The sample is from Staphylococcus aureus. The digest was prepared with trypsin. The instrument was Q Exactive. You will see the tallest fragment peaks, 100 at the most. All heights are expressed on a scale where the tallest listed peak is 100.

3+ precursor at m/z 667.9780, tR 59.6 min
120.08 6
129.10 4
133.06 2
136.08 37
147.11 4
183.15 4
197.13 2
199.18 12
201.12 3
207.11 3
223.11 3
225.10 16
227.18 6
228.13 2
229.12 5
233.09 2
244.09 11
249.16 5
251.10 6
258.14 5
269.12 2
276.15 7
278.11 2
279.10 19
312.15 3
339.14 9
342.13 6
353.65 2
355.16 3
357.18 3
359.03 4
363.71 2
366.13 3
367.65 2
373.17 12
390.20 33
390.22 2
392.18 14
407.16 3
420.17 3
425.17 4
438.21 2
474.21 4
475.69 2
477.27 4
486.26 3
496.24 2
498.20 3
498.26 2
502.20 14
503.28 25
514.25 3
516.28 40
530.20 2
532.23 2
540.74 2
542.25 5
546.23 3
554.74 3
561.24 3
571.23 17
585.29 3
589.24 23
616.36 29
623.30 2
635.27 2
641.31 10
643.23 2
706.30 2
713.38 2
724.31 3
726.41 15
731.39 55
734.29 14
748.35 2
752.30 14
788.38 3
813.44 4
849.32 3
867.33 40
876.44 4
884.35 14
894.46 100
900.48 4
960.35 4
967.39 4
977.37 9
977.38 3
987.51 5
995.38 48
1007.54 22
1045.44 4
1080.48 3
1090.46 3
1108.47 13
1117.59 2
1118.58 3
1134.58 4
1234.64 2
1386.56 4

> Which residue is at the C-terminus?
Lysine, i.e. K.

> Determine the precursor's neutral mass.
That works out to 2000.912 Da: (m/z − 1.00728) × 3.

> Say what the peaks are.
147.11: y1 +K | 276.15: y2 +E | 390.20: y3 +N | 503.28: y4 +I | 616.36: y5 +L | 731.39: y6 +D | 894.46: y7 +Y | 1007.54: y8 +L | 225.10: b2 +SH | 339.14: b3 +N | 502.20: b4 +Y | 589.24: b5 +S | 752.30: b6 +Y | 867.33: b7 +D | 995.38: b8 +Q | 498.20: b8^2 | 1108.47: b9 +L | 554.74: b9^2 | 1386.56: b11 +YD | 129.10: y1-18 | 258.14: y2-18 | 373.17: y3-17 | 486.26: y4-17 | 713.38: y6-18 | 876.44: y7-18 | 1117.59: y9-18 | 1118.58: y9-17 | 571.23: b5-18 | 734.29: b6-18 | 367.65: b6-18^2 | 849.32: b7-18 | 425.17: b7-18^2 | 977.38: b8-18 | 1090.46: b9-18 | 474.21: a4 | 561.24: a5 | 724.31: a6 | 967.39: a8 | 1080.48: a9 | 199.18: int. LI-28 | 201.12: int. DL-28 | 223.11: int. YS-28 | 227.18: int. LI | 228.13: int. IN | 229.12: int. DL | 233.09: int. YS-18 | 244.09: int. DQ | 251.10: int. YS | 278.11: int. NY | 279.10: int. YD | 357.18: int. DQL | 366.13: int. SYD | 392.18: int. LYD | 407.16: int. YDQ | 136.08: imm Y

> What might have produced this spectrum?
1. SHNYSYDQLYDLINEK: 0.99